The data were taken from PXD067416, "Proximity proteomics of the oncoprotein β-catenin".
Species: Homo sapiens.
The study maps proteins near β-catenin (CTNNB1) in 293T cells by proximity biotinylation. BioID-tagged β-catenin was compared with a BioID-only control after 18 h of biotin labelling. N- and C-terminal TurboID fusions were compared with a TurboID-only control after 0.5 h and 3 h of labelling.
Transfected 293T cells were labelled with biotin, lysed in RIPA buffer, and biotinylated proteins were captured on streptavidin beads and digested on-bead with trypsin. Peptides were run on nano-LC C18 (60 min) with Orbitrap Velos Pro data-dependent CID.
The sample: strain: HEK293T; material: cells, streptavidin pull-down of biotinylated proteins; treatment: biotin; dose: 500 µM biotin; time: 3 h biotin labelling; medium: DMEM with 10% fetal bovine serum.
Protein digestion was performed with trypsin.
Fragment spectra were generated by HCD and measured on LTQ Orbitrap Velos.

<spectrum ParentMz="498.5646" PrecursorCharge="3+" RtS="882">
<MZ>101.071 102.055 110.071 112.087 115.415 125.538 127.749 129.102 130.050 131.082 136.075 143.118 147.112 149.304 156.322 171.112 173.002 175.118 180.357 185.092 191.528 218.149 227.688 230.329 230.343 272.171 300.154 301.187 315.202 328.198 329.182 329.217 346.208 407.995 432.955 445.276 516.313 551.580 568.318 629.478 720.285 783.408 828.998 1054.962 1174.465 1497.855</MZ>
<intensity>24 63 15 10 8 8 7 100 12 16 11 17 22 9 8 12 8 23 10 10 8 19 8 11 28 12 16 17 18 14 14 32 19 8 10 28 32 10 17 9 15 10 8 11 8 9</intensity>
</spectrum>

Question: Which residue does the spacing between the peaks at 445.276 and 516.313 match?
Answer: The observed gap, 71.037, agrees with the residue mass of alanine (A), 71.037.

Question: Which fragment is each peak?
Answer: y1-H2O = 129.102 | immonium E = 102.055 | y5 = 516.313 | y4 = 445.276 | immonium Q = 101.071 | y1 = 147.112 | y3 = 346.208 | y2 = 218.149 | b6 = 720.285 | y3-NH3 = 329.182 | y3-H2O = 328.198

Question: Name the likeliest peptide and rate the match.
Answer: KMEESDEEAVQAK (prob. 99%)

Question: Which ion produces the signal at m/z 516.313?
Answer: What appears at m/z 516.313 is y5, namely the last 5 residues (AVQAK), charge 1+.